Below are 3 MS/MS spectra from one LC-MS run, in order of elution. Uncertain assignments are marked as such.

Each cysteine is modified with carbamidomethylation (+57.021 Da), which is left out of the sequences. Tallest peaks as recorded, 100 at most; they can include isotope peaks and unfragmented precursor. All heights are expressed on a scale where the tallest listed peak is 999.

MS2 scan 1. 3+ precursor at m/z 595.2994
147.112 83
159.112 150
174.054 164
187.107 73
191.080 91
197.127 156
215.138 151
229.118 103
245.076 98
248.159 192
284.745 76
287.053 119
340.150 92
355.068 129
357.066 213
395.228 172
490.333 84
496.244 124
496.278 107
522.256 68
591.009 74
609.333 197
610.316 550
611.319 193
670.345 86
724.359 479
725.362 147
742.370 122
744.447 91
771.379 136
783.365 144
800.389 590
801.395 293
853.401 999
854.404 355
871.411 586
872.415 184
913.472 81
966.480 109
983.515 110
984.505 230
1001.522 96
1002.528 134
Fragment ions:
147.112,y1
215.138,a2
229.118,int LD
245.076,int DE
248.159,y2
340.150,b3-H2O
395.228,y3
496.244,b4-H2O
496.278,y4
609.333,b5-H2O
610.316,y5
611.319,y5+i
724.359,b6-H2O
725.362,b6-H2O+i
742.370,b6
771.379,y12^2
783.365,y6-NH3
800.389,y6
801.395,y6+i
853.401,b7-H2O
854.404,b7-H2O+i
871.411,b7
872.415,b7+i
913.472,y7
966.480,b8-H2O
First choice: ELDRLDEIW(+3.99)NTFTK
Certainty: 0.90
Formula: C79H122N20O27

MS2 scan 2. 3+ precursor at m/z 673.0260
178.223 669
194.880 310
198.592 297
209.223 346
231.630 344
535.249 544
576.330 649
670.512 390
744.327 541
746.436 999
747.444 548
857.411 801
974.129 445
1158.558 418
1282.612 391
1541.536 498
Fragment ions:
535.249,b10-H2O^2
576.330,y6
744.327,b7
746.436,y8
747.444,y8+i
857.411,b8
First choice: HIYTN(+0.98)GGIETALGLALSASK
Certainty: 0.80
Could also be: another sequence or form - 0.20

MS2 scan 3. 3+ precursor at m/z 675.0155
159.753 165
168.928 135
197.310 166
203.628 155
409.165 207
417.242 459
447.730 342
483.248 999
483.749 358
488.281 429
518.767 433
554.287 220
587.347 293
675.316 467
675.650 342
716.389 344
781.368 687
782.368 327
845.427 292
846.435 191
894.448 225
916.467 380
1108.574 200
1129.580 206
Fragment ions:
417.242,y4
488.281,y5
587.347,y6
716.389,y7
781.368,b8
782.368,b8+i
845.427,y8
846.435,y8+i
894.448,b9
916.467,y9
1129.580,y12
First choice: PTAAPVDEIAAAAEEVAAQAK
Certainty: 0.90
Formula: C87H143N23O32

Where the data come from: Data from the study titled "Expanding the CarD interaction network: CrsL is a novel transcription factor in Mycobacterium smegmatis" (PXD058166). Sample from Mycolicibacterium smegmatis. FLAG pull-downs were used to find interaction partners of the essential transcription factor CarD and of ApeB in Mycobacterium smegmatis. Eluates from CarD-FLAG, ApeB-FLAG and untagged wild-type strains were analysed at exponential and stationary growth phase, one run each. Experimental condition: material: cells; genotype: CarD-FLAG; treatment: anhydrotetracycline induction; dose: 1 ng/mL anhydrotetracycline; time: stationary phase (24 h); medium: Middlebrook 7H9 with 0.2% glycerol and 0.05% Tween 80; extract: anti-FLAG immunoprecipitation eluate. Protein cleavage by trypsin. Mass spectrometer: Orbitrap Fusion Lumos. Fragmentation method: HCD.